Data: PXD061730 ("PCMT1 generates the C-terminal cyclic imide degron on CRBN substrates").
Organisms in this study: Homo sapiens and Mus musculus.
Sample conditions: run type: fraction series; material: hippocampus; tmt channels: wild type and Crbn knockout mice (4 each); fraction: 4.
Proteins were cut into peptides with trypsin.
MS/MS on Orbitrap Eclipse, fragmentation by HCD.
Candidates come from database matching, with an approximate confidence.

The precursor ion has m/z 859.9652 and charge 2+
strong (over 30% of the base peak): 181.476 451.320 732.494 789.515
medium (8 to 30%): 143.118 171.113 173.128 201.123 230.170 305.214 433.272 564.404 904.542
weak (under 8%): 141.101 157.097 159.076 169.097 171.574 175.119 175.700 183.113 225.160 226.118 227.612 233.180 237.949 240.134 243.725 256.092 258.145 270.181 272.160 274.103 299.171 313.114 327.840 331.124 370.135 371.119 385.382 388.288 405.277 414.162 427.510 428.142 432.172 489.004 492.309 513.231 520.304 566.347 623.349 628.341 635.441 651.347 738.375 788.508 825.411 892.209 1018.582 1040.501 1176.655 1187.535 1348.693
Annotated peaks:
- 451.320: y_1 +K[TMTpro]
- 566.347: y_2 +D
- 433.272: b_1 +[TMTpro]-Q
- 520.304: b_2 +S
- 651.347: b_3 +M
- 738.375: b_4 +S
- 825.411: b_5 +S
- 1040.501: b_7 +QS
- 405.277: a_1
- 492.309: a_2
- 623.349: a_3
- 305.214: cleaved tag
Proposed peptides:
#1 [TMTpro]-QSMSSQSLDK[TMTpro] - 99%
Modified residues: a TMTpro tag on the N-terminus and a TMTpro tag on K10 | Formula: C59[13C]14H125N15[15N]4O25S | Cleavages seen: 8 of 9 | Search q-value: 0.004 | Order not shown by the fragments: Q6-S7